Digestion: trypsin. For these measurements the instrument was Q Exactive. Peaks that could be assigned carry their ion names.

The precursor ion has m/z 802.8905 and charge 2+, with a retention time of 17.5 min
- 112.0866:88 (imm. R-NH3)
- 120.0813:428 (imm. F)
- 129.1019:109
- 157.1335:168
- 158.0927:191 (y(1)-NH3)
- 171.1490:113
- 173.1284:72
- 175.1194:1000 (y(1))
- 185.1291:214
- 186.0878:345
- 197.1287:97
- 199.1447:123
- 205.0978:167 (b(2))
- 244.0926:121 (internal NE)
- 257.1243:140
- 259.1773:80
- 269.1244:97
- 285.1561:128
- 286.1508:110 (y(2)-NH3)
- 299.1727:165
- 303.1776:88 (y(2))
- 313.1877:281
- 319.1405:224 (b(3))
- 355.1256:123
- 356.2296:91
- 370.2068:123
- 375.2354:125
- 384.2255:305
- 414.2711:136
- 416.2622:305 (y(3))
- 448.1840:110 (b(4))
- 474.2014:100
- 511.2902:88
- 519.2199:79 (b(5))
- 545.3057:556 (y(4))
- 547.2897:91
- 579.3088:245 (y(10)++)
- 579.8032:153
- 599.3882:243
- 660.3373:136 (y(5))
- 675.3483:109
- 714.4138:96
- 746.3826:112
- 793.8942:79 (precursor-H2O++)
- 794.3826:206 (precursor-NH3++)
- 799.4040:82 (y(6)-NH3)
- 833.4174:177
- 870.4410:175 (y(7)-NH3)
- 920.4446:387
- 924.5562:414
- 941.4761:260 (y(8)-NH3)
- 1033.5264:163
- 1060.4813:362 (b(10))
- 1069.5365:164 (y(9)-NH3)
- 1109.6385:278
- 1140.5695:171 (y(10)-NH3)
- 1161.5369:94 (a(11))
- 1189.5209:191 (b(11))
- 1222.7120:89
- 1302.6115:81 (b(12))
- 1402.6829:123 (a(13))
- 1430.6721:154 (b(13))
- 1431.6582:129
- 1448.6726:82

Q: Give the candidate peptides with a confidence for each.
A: FGNEAQAARDELQR [90%]
Looks chimeric with: VVNAIGQPIDGKGPIK [z=2] - 199.1447: b(2) | 313.1877: b(3) | 384.2255: b(4) | 414.2711: y(4) | 599.3882: y(6) | 714.4138: y(7) | 924.5562: y(9) | 1109.6385: y(11) | 1222.7120: y(12)